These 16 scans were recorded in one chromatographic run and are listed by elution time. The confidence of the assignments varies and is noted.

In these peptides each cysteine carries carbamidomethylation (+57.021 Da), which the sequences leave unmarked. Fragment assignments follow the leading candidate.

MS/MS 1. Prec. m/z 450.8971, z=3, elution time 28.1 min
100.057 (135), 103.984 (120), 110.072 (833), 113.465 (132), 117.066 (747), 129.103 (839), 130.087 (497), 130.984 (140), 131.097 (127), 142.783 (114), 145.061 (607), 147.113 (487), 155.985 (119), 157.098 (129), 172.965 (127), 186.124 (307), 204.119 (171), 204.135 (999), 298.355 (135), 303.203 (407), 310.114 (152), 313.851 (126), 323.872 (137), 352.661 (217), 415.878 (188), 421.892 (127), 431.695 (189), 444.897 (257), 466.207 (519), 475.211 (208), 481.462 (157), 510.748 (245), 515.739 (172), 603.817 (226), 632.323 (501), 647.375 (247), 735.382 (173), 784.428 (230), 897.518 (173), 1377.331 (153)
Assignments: none made
Best candidate: none found

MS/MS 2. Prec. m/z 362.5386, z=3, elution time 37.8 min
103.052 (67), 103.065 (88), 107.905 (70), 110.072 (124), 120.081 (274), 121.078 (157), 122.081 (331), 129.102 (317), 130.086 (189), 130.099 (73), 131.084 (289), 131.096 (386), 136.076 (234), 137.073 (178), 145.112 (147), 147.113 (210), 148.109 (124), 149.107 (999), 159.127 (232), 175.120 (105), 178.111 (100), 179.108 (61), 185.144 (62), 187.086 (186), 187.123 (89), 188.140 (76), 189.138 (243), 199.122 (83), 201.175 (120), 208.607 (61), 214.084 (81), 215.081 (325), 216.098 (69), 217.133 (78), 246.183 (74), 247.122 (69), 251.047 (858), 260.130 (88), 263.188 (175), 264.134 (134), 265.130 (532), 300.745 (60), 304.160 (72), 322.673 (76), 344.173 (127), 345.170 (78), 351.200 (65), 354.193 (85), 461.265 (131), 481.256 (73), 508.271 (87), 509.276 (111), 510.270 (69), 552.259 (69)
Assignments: none made
Best candidate: unidentified

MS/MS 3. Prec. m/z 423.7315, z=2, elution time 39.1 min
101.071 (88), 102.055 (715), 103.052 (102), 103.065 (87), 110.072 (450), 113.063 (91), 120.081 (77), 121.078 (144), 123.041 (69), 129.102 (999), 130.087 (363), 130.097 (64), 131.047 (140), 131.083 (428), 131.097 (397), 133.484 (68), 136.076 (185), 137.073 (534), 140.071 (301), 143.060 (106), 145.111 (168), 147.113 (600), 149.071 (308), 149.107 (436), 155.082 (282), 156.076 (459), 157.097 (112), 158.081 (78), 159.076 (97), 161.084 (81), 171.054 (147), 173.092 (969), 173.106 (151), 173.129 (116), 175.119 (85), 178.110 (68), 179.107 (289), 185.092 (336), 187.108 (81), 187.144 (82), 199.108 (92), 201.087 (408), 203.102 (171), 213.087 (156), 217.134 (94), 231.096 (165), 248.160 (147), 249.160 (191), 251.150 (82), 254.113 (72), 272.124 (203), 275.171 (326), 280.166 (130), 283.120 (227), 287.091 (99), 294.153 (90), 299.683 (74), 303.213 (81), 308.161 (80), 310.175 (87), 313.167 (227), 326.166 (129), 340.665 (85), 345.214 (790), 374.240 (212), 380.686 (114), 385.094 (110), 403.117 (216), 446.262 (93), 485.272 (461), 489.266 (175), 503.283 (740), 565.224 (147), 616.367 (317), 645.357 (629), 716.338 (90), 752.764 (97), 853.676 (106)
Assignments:
| m/z | ion |
|---|---|
| 102.06 | a1+ |
| 129.10 | y1-H2O+ |
| 130.09 | y1-NH3+ |
| 147.11 | y1+ |
| 203.10 | a2+ |
| 213.09 | b2-H2O+ |
| 231.10 | b2+ |
| 248.16 | y2+ |
| 299.68 | y6-H2O++ |
| 345.21 | y3+ |
| 446.26 | y4+ |
| 485.27 | y5-H2O+ |
| 503.28 | y5+ |
| 616.37 | y6+ |
Best candidate: ETIGTPTK
How sure: near certain
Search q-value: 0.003

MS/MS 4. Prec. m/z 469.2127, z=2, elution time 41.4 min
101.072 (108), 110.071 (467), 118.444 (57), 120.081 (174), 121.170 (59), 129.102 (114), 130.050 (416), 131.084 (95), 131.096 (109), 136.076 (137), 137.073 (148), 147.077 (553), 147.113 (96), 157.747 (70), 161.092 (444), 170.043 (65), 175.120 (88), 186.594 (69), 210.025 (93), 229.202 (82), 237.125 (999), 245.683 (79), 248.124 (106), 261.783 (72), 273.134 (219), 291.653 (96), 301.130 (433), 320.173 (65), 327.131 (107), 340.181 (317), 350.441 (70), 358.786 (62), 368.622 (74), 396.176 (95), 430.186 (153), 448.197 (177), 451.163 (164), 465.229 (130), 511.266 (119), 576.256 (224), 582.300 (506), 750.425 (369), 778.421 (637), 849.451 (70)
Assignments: none made
Best candidate: no reliable match

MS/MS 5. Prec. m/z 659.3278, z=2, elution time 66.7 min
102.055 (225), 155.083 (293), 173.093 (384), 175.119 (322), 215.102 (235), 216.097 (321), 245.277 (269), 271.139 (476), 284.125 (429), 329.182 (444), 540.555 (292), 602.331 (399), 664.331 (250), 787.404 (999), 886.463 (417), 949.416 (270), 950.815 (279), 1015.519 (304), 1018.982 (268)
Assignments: none made
Best candidate: unidentified

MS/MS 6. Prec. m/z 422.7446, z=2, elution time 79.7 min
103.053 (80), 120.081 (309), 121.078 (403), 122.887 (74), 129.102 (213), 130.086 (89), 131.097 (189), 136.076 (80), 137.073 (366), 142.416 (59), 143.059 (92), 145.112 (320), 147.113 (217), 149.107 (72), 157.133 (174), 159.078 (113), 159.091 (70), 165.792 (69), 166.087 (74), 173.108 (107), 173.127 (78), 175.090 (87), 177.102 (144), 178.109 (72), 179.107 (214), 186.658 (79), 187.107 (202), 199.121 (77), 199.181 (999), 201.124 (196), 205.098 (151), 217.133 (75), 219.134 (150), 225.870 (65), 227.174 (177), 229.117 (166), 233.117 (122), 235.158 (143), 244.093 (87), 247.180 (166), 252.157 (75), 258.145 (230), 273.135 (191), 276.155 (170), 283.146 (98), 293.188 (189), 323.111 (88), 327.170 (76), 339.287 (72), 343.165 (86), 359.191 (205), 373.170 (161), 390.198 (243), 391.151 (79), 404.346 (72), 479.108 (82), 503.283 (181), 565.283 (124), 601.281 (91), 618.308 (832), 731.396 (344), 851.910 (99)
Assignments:
| m/z | ion |
|---|---|
| 129.10 | y1-H2O+ |
| 130.09 | y1-NH3+ |
| 147.11 | y1+ |
| 199.18 | a2+ |
| 227.17 | b2+ |
| 258.15 | y2-H2O+ |
| 276.16 | y2+ |
| 373.17 | y3-NH3+ |
| 390.20 | y3+ |
| 503.28 | y4+ |
| 601.28 | y5-NH3+ |
| 618.31 | y5+ |
| 731.40 | y6+ |
Best candidate: LLDINEK
How sure: near certain
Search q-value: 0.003

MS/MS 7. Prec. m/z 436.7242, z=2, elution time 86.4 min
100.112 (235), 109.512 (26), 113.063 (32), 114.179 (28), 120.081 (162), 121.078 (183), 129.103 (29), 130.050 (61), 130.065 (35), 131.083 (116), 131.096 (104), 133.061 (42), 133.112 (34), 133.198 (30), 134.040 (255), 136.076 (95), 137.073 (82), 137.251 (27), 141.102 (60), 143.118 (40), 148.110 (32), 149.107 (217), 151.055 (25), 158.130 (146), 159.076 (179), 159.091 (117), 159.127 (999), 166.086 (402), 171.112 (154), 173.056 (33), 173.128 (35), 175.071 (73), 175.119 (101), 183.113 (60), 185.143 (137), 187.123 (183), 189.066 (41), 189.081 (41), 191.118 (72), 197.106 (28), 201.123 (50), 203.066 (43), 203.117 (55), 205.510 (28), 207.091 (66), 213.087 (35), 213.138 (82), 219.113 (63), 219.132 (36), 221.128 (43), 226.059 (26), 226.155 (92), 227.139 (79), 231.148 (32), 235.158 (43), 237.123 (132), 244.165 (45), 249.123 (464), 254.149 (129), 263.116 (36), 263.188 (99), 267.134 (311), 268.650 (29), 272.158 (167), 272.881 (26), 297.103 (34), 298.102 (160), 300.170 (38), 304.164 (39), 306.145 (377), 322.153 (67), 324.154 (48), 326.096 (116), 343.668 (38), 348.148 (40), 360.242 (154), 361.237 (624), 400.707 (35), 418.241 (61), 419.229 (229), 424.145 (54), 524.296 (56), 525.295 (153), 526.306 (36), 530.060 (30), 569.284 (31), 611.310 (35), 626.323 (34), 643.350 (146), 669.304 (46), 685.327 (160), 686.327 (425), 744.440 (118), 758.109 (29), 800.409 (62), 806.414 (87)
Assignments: none made
Best candidate: no confident match

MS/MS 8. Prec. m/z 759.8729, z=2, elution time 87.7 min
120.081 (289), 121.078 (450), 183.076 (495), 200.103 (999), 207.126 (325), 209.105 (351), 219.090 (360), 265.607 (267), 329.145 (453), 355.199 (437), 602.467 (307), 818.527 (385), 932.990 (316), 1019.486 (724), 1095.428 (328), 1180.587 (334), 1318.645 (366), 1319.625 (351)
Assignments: none made
Best candidate: no reliable match

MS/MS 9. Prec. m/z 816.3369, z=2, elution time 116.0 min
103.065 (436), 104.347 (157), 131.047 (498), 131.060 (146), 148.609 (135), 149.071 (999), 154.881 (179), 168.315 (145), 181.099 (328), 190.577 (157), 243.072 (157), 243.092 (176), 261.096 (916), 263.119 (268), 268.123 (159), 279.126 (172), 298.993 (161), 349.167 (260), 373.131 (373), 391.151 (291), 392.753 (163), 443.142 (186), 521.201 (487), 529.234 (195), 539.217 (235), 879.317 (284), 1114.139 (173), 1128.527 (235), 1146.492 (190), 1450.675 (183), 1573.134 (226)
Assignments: none made
Best candidate: no peptide assigned

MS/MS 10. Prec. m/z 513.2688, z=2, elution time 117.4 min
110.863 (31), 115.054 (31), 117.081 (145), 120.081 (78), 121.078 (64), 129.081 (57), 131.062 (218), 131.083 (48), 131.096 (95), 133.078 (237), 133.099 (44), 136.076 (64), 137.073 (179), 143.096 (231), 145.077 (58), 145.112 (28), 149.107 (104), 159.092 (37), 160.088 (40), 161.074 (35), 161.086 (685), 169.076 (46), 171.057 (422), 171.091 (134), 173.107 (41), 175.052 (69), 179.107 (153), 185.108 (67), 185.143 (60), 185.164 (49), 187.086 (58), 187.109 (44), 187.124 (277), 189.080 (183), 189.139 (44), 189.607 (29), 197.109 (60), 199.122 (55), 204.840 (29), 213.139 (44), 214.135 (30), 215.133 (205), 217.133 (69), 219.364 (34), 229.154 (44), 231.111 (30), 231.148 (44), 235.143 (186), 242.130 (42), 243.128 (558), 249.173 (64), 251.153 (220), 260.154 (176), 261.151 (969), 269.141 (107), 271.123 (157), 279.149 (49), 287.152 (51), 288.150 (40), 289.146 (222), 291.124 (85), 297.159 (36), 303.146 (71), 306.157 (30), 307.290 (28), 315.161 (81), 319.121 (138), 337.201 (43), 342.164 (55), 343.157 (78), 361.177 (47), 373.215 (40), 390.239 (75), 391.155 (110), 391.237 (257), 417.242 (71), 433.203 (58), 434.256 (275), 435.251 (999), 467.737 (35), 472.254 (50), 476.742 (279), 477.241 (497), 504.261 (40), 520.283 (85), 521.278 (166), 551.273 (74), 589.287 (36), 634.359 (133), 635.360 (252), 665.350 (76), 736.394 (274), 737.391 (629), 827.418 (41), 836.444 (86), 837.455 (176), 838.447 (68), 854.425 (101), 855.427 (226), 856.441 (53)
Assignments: none made
Best candidate: no confident match

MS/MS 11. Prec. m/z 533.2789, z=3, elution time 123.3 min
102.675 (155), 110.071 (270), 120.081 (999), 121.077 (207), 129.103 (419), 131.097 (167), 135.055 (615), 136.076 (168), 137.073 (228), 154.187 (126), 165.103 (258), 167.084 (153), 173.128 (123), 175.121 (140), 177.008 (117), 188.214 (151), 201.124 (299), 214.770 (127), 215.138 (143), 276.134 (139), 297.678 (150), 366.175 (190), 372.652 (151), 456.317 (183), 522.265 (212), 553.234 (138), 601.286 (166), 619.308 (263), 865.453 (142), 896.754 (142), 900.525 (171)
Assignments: none made
Best candidate: no reliable match

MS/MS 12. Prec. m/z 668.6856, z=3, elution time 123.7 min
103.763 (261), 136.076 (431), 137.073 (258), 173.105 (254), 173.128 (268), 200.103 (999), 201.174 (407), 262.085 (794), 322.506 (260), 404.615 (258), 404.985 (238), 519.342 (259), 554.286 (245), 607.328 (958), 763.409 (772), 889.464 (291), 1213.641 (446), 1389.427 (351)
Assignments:
| m/z | ion |
|---|---|
| 136.08 | immonium Y |
| 200.10 | b2+ |
| 607.33 | y10++ |
| 889.46 | y7+ |
| 1213.64 | y10+ |
Best candidate: AQLSIYDPQVTEDQIKR
How sure: toss-up

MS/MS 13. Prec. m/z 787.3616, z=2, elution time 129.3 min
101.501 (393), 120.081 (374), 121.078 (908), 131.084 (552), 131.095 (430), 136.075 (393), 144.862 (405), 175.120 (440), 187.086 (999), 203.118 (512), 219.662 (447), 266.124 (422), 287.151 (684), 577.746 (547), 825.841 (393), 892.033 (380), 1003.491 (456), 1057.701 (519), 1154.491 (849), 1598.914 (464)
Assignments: none made
Best candidate: unknown

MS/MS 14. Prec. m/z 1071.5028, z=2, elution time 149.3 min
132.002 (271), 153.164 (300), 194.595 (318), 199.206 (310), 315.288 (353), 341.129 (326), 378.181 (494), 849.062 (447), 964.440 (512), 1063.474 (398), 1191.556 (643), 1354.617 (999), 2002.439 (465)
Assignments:
| m/z | ion |
|---|---|
| 378.18 | y3+ |
| 964.44 | y8+ |
| 1191.56 | y10+ |
| 1354.62 | y11+ |
Best candidate: VSNVDCIYNLTNEELCAK
How sure: toss-up

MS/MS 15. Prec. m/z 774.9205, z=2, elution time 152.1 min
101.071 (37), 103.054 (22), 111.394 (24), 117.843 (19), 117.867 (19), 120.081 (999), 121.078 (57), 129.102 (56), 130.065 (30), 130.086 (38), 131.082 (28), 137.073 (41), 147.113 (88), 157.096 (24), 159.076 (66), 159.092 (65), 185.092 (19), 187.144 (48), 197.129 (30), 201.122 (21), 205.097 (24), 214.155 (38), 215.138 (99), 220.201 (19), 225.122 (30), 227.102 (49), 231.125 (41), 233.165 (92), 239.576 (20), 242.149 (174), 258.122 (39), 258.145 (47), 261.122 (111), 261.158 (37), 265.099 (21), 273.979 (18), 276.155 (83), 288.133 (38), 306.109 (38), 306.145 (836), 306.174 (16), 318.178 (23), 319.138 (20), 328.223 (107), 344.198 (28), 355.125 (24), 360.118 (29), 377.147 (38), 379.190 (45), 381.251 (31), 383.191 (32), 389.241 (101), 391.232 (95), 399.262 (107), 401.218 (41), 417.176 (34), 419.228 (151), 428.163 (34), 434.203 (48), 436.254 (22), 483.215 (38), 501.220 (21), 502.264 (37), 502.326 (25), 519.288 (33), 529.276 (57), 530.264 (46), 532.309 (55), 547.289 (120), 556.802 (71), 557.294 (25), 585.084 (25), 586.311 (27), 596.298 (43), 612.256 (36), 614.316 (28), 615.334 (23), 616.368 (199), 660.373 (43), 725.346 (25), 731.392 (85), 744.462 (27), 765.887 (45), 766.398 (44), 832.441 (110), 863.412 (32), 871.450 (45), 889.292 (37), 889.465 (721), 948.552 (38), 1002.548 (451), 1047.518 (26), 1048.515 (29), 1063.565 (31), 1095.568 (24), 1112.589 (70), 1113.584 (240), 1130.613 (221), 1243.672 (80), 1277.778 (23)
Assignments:
| m/z | ion |
|---|---|
| 101.07 | immonium Q |
| 120.08 | immonium F |
| 129.10 | y1-H2O+ |
| 130.09 | y1-NH3+ |
| 131.08 | a2+ |
| 147.11 | y1+ |
| 159.08 | b2+ |
| 205.10 | int. GF |
| 214.16 | int. IQ-CO |
| 233.17 | int. FI-CO |
| 242.15 | int. IQ |
| 258.15 | y2-H2O+ |
| 261.16 | int. FI |
| 276.16 | y2+ |
| 288.13 | b3-H2O+ |
| 306.15 | b3+ |
| 389.24 | y3+ |
| 391.23 | a4+ |
| 401.22 | b4-H2O+ |
| 419.23 | b4+ |
| 502.33 | y4+ |
| 529.28 | b5-H2O+ |
| 530.26 | b5-NH3+ |
| 547.29 | b5+ |
| 556.80 | y11-H2O++ |
| 557.29 | y11-NH3++ |
| 616.37 | y6+ |
| 660.37 | b6+ |
| 731.39 | y7+ |
| 766.40 | precursor-NH3++ |
| 832.44 | y8+ |
| 871.45 | y9-H2O+ |
| 889.47 | y9+ |
| 1002.55 | y10+ |
| 1047.52 | b11+ |
| 1048.52 | b11+ 13C |
| 1112.59 | y11-H2O+ |
| 1113.58 | y11-NH3+ |
| 1130.61 | y11+ |
| 1243.67 | y12+ |
Best candidate: TGFIQIGTDGGLLEK
How sure: very likely

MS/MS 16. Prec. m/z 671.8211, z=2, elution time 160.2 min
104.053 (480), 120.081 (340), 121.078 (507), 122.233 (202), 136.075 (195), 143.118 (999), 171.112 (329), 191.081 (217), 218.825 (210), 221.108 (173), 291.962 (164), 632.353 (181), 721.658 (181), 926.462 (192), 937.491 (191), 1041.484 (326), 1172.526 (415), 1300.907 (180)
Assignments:
| m/z | ion |
|---|---|
| 104.05 | immonium M |
| 120.08 | immonium F |
| 143.12 | a2+ |
| 171.11 | b2+ |
| 926.46 | y8+ |
| 1041.48 | y9+ |
| 1172.53 | y10+ |
Best candidate: AVMDDFAAFVEK
How sure: very likely
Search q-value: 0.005

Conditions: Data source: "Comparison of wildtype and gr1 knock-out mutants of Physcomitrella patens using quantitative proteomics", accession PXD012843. The biological source of the sample is Physcomitrium patens. Recorded for this sample: material: protonema; treatment: low light; mixed genotypes: wild type background (plastid roGFP2 sensor line) and gr1 knockout. The digestion used trypsin. Recorded with HCD fragmentation (instrument: Q Exactive).